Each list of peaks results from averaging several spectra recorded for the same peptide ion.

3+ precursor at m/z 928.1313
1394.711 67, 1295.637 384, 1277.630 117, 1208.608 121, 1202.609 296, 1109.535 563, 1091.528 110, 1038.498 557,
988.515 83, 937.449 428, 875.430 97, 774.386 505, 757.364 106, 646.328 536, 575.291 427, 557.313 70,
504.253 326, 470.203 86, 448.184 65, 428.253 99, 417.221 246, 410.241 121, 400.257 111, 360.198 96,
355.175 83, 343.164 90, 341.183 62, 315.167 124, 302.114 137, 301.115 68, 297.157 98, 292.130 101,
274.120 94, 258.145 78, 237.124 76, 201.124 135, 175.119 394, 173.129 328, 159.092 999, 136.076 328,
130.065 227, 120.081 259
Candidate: SLGGLFANDLVDWVSVATYQAASGGGAR
Confidence: secure, 99%
Other contenders: none found
Mods: none
Chemical formula: C123H188N34O40
Monoisotopic mass: 2781.3722 Da
Intensity explained: 94%
Bond coverage: 20 of 27
Protein's organism: Escherichia coli
Assigned peaks:
1394.711 67 y15, 1295.637 384 y14, 1277.630 117 y14-H2O, 1208.608 121 y13, 1202.609 296 b12, 1109.535 563 y12, 1091.528 110 y12-H2O, 1038.498 557 y11,
988.515 83 b10, 937.449 428 y10, 875.430 97 b9, 774.386 505 y9, 757.364 106 y9-NH3, 646.328 536 y8, 575.291 427 y7, 557.313 70 b6-H2O,
504.253 326 y6, 470.203 86 unknown, 448.184 65 internal-FAND, 428.253 99 b5, 417.221 246 y5, 410.241 121 b5-H2O, 400.257 111 a5, 360.198 96 y4,
355.175 83 unknown, 343.164 90 internal-NDL, 341.183 62 unknown, 315.167 124 b4, 302.114 137 internal-DW, 301.115 68 internal-AND, 297.157 98 b4-H2O, 292.130 101 internal-YQ,
274.120 94 internal-DW-CO, 258.145 78 b3, 237.124 76 unknown, 201.124 135 b2, 175.119 394 y1, 173.129 328 a2, 159.092 999 imm(W), 136.076 328 imm(Y),
130.065 227 unknown, 120.081 259 imm(F)

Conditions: Sample species: Escherichia coli. The fragmentation method was HCD.